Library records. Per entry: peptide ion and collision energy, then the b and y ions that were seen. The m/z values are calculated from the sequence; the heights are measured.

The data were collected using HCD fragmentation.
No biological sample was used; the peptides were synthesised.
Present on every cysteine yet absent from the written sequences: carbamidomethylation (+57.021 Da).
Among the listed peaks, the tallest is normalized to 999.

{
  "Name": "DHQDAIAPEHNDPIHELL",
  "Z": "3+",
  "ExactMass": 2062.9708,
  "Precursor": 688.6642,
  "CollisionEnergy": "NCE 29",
  "mass_to_charge": [132.102, 245.186, 253.093, 374.229, 381.152, 496.179, 511.287, 544.280, 557.749, 614.771, 657.328, 672.284, 680.300, 692.846, 720.811, 751.337, 777.353, 836.451, 842.420, 848.390, 906.450, 950.494, 977.432, 1087.553, 1313.648, 1384.686],
  "i": [273, 112, 999, 33, 223, 106, 181, 69, 57, 70, 134, 323, 250, 60, 201, 287, 314, 31, 66, 30, 51, 57, 47, 44, 64, 35],
  "ann": ["y1", "y2", "b2", "y3", "b3", "b4", "y4", "y9²⁺", "b10²⁺", "b11²⁺", "y11²⁺", "b12²⁺", "b6", "y12²⁺", "b13²⁺", "b7", "b14²⁺", "y7", "y15²⁺", "b8", "y16²⁺", "y8", "b9", "y9", "y11", "y12"]
}

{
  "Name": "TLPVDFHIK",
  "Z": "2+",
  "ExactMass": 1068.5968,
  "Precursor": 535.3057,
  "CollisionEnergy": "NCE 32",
  "mass_to_charge": [147.113, 215.139, 260.197, 379.713, 397.256, 428.240, 484.782, 544.324, 659.351, 758.420, 855.472],
  "i": [47, 143, 32, 3, 42, 999, 8, 81, 263, 144, 543],
  "ann": ["y1", "b2", "y2", "y6²⁺", "y3", "y7²⁺", "y8²⁺", "y4", "y5", "y6", "y7"]
}

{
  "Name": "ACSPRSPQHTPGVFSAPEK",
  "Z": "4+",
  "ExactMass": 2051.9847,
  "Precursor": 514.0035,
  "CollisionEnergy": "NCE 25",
  "mass_to_charge": [147.113, 187.108, 232.075, 266.142, 276.155, 319.107, 339.676, 373.208, 374.842, 426.200, 444.245, 459.223, 466.248, 508.246, 511.235, 516.772, 531.277, 537.256, 561.759, 578.969, 607.980, 638.796, 661.323, 678.346, 688.330, 761.865, 777.414, 805.381, 834.436, 884.404, 931.488, 1122.511],
  "i": [90, 43, 254, 34, 30, 45, 345, 459, 59, 98, 190, 44, 457, 110, 152, 73, 709, 23, 374, 119, 999, 518, 410, 523, 918, 142, 34, 48, 39, 39, 395, 25],
  "ann": ["y1", "y3²⁺", "b2", "y5²⁺", "y2", "b3", "y6²⁺", "y3", "b10³⁺", "b12³⁺", "y4", "b13³⁺", "y9²⁺", "b14³⁺", "b9²⁺", "y10²⁺", "y5", "b15³⁺", "b10²⁺", "y16³⁺", "y17³⁺", "b12²⁺", "y18³⁺", "y6", "b13²⁺", "b14²⁺", "y7", "b15²⁺", "y8", "b8", "y9", "b10"]
}

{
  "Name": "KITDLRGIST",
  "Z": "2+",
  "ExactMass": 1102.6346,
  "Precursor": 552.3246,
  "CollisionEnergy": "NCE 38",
  "mass_to_charge": [120.066, 207.098, 242.186, 343.234, 392.737, 449.279, 458.261, 492.795, 533.304, 571.345, 646.388, 727.446, 761.415, 784.468, 862.463, 897.552, 975.547, 984.584],
  "i": [49, 43, 80, 6, 8, 18, 26, 16, 36, 7, 830, 7, 212, 17, 999, 20, 441, 7],
  "ann": ["y1", "y2", "b2", "b3", "b7²⁺", "b8²⁺", "b4", "b9²⁺", "y5", "b5", "y6", "b6", "y7", "b7", "y8", "b8", "y9", "b9"]
}

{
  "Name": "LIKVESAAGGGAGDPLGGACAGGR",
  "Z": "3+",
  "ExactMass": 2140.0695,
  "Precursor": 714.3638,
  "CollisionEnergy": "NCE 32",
  "mass_to_charge": [175.119, 227.175, 232.140, 260.618, 289.162, 296.137, 324.648, 353.158, 355.270, 360.199, 371.229, 406.747, 409.701, 435.258, 454.339, 458.227, 463.769, 492.280, 515.740, 520.230, 527.798, 544.251, 556.309, 579.770, 583.381, 591.267, 608.280, 613.822, 648.288, 662.349, 665.302, 670.413, 705.310, 741.451, 812.488, 818.394, 869.509, 915.447, 926.531, 957.958, 983.552, 1030.474, 1054.589, 1087.495, 1111.611, 1158.532, 1215.553, 1226.638, 1272.575, 1323.690, 1329.596],
  "i": [28, 60, 19, 20, 75, 5, 3, 12, 24, 86, 5, 12, 23, 16, 71, 629, 30, 36, 16, 130, 11, 4, 3, 3, 56, 69, 6, 24, 224, 5, 3, 20, 999, 39, 53, 212, 22, 580, 23, 9, 54, 31, 21, 74, 12, 9, 6, 143, 5, 3, 5],
  "ann": ["y1", "b2", "y2", "y5²⁺", "y3", "y6²⁺", "y7²⁺", "y8²⁺", "b3", "y4", "b7²⁺", "b8²⁺", "y9²⁺", "b9²⁺", "b4", "y10²⁺", "b10²⁺", "b11²⁺", "y11²⁺", "y5", "b12²⁺", "y12²⁺", "b13²⁺", "y13²⁺", "b5", "y6", "y14²⁺", "b14²⁺", "y7", "b15²⁺", "y16²⁺", "b6", "y8", "b7", "b8", "y9", "b9", "y10", "b10", "y22²⁺", "b11", "y11", "b12", "y12", "b13", "y13", "y14", "b14", "y15", "b15", "y16"]
}

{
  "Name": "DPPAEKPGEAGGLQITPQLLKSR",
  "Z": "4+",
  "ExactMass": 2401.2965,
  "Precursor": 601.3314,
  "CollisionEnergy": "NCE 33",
  "mass_to_charge": [175.119, 213.087, 262.151, 310.140, 381.177, 390.246, 421.266, 471.790, 503.330, 528.332, 553.759, 589.004, 592.362, 616.414, 631.702, 674.331, 698.395, 705.925, 730.746, 741.444, 744.473, 781.396, 841.525, 883.002, 942.573, 1055.657, 1183.716],
  "i": [97, 345, 72, 73, 27, 88, 607, 202, 116, 75, 31, 47, 61, 116, 29, 68, 63, 35, 367, 29, 63, 37, 999, 345, 288, 166, 34],
  "ann": ["y1", "b2", "y2", "b3", "b4", "y3", "y7²⁺", "y8²⁺", "y4", "y9²⁺", "b12²⁺", "y17³⁺", "y10²⁺", "y5", "y18³⁺", "b14²⁺", "y20³⁺", "y13²⁺", "y21³⁺", "y14²⁺", "y6", "b16²⁺", "y7", "y17²⁺", "y8", "y9", "y10"]
}

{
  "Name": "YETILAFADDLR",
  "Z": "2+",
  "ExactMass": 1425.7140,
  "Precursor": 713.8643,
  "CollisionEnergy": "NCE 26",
  "mass_to_charge": [175.119, 288.203, 293.113, 368.685, 394.161, 403.230, 460.745, 507.245, 517.287, 518.257, 567.811, 589.294, 620.329, 632.333, 691.366, 736.362, 807.400, 838.435, 909.472, 920.484, 1024.499, 1033.568, 1134.615, 1139.526, 1263.658],
  "i": [37, 237, 581, 6, 542, 69, 36, 201, 11, 127, 36, 331, 91, 5, 69, 703, 999, 16, 6, 826, 3, 173, 336, 5, 23],
  "ann": ["y1", "y2", "b2", "y6²⁺", "b3", "y3", "y8²⁺", "b4", "y9²⁺", "y4", "y10²⁺", "y5", "b5", "y11²⁺", "b6", "y6", "y7", "b7", "b8", "y8", "b9", "y9", "y10", "b10", "y11"]
}

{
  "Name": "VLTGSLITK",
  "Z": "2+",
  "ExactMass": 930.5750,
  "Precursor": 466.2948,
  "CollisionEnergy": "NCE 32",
  "mass_to_charge": [147.113, 213.160, 248.160, 314.207, 361.245, 371.229, 416.761, 474.329, 561.361, 618.382, 719.430, 832.514],
  "i": [48, 249, 186, 25, 104, 9, 6, 37, 49, 202, 999, 173],
  "ann": ["y1", "b2", "y2", "b3", "y3", "b4", "y8²⁺", "y4", "y5", "y6", "y7", "y8"]
}

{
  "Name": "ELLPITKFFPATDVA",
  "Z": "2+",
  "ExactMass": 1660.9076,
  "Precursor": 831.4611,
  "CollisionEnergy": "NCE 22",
  "mass_to_charge": [189.123, 243.134, 304.150, 356.218, 405.198, 566.355, 573.288, 629.366, 653.856, 679.890, 710.398, 720.356, 737.403, 786.937, 942.566, 995.520, 1089.634, 1096.567, 1257.724, 1306.704, 1358.772, 1473.799],
  "i": [130, 683, 71, 568, 63, 70, 798, 87, 772, 110, 322, 91, 999, 719, 95, 56, 803, 93, 150, 740, 85, 151],
  "ann": ["y2", "b2", "y3", "b3", "y4", "b5", "y6", "b11²⁺", "y12²⁺", "b12²⁺", "y13²⁺", "y7", "b13²⁺", "b14²⁺", "b8", "y9", "b9", "y10", "b11", "y12", "b12", "b13"]
}

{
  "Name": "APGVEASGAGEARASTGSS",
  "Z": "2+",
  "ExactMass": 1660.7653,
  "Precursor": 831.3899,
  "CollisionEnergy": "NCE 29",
  "mass_to_charge": [169.097, 193.082, 226.119, 250.103, 325.187, 351.151, 438.183, 454.230, 509.220, 525.267, 569.260, 577.283, 604.779, 612.299, 612.802, 656.318, 665.321, 669.320, 706.842, 735.353, 736.358, 740.357, 747.345, 778.869, 795.871, 797.379, 865.401, 922.422, 926.421, 993.460, 997.458, 1050.481, 1137.513, 1153.560, 1208.550, 1224.597, 1311.629, 1337.593, 1436.661, 1493.683],
  "i": [177, 29, 320, 13, 460, 48, 24, 464, 26, 240, 11, 39, 12, 120, 16, 58, 77, 96, 88, 65, 258, 105, 25, 165, 999, 24, 78, 506, 68, 192, 26, 685, 850, 45, 715, 17, 36, 803, 70, 240],
  "ann": ["b2", "y2", "b3", "y3", "b4", "y4", "y5", "b5", "y6", "b6", "y13²⁺", "b13²⁺", "y14²⁺", "b7", "b14²⁺", "b15²⁺", "y7", "b8", "b16²⁺", "b17²⁺", "y8", "b9", "y17²⁺", "b18²⁺", "y18²⁺", "b10", "y9", "y10", "b11", "y11", "b12", "y12", "y13", "b13", "y14", "b14", "b15", "y15", "y16", "y17"]
}

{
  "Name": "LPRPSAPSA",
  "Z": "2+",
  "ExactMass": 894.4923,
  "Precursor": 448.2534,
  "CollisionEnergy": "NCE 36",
  "mass_to_charge": [177.087, 211.144, 232.653, 274.140, 276.169, 311.687, 345.177, 360.214, 367.245, 391.711, 403.730, 464.298, 529.262, 551.330, 622.367, 685.363, 719.420, 782.416, 806.452],
  "i": [65, 11, 3, 242, 10, 16, 8, 14, 104, 3, 6, 8, 12, 124, 999, 41, 4, 175, 38],
  "ann": ["y2", "b2", "b4²⁺", "y3", "b5²⁺", "b6²⁺", "y4", "b7²⁺", "b3", "y8²⁺", "b8²⁺", "b4", "y6", "b5", "b6", "y7", "b7", "y8", "b8"]
}